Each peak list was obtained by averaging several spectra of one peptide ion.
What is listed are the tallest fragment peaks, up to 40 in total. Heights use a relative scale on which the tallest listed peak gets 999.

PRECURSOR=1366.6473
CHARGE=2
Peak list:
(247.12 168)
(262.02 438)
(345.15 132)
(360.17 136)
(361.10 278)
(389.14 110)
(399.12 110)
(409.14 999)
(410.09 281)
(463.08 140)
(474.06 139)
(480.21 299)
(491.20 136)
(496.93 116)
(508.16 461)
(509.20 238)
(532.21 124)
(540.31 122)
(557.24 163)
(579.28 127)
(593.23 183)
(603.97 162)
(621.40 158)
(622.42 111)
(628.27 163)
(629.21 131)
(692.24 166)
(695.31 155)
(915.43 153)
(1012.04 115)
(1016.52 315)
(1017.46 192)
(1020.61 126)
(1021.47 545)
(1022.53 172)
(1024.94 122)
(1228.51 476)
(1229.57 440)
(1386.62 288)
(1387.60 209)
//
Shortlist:
1. FNM(ox)VIAPTLN(deam)LDGTPDTGYYTQAGR (confidence 85%)
2. something unlisted (confidence 15%)
Chemical formula: C120H182N30O41S | Order not shown by the fragments: F1-N2, P7-D12, G13-T14, P15-D16, G18-Y19, T21-R25
Peak identities:
ion	m/z
b2	262.02
b3	409.14
b3 iso1	410.09
a4	480.21
b4-NH3	491.20
b4	508.16
y5	532.21
a5	593.23
b5	621.40
b6	692.24
y6	695.31
y8	915.43
y19-H2O^2	1012.04
y9	1016.52
y9 iso1	1017.46
y19^2	1021.47
y11	1228.51
y11 iso1	1229.57
y13	1386.62
y13 iso1	1387.60

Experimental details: The biological source of the sample is Zea mays. MS/MS fragmentation: HCD. MS2 resolution: low (0.5 m/z tolerance).